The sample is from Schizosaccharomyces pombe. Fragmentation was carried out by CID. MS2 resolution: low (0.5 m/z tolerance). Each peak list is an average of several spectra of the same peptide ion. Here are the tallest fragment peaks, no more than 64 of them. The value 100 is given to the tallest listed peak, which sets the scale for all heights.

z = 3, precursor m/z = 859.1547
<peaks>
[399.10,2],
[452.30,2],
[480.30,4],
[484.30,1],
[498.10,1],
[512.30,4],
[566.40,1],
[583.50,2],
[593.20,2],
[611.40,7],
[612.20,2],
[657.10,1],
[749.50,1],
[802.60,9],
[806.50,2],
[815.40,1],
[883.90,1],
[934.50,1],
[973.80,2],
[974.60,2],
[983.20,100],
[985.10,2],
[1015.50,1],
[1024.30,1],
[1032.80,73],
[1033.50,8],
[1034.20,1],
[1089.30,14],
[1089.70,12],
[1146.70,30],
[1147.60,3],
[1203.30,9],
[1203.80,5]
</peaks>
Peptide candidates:
1. GILDIVPTGVITGDNVLKLFTYAR - 0.90
Modifications: none
Monoisotopic mass: 2574.4421 Da
Matched intensity: 84%
Protein match: Fructose-bisphosphate aldolase (fba1, P36580)
Residues: 2-25
Protein's organism: Schizosaccharomyces pombe
Residues whose order the peaks leave open: G1-I2, P7-F20, T21-R24
Ion assignments: 983.20 is y18²⁺, 1032.80 is y19²⁺, 1089.30 is y20²⁺, 1146.70 is y21²⁺, 1203.30 is y22²⁺, 802.60 is y22³⁺, 512.30 is b5, 611.40 is b6, 1033.50 is b20²⁺, 593.20 is b6-H2O